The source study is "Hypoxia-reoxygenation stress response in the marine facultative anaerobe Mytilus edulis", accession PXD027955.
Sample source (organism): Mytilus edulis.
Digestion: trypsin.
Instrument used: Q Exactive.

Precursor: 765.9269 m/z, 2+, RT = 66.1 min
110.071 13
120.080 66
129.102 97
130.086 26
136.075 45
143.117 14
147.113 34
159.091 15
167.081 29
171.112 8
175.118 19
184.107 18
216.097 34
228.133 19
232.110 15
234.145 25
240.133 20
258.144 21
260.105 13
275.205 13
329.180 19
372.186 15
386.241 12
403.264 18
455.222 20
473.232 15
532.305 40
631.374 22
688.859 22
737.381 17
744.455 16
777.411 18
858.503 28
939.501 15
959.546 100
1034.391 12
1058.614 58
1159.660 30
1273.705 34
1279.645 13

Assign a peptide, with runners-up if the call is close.
SGINTVTNLVEQKK (99%)

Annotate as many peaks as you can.
y1-H2O	129.10
y1-NH3	130.09
int GI-CO	143.12
y1	147.11
int GI	171.11
int NT	216.10
int IN	228.13
b3-H2O	240.13
b3	258.14
y2	275.21
int INT	329.18
b4	372.19
y3-NH3	386.24
y3	403.26
b5-H2O	455.22
b5	473.23
y4	532.31
y5	631.37
y6	744.46
y7	858.50
y8	959.55
y9	1058.61
y10	1159.66
y11	1273.71

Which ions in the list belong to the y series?
y1, y2, y3, y4, y5, y6, y7, y8, y9, y10 and y11.

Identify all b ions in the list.
b3, b4 and b5.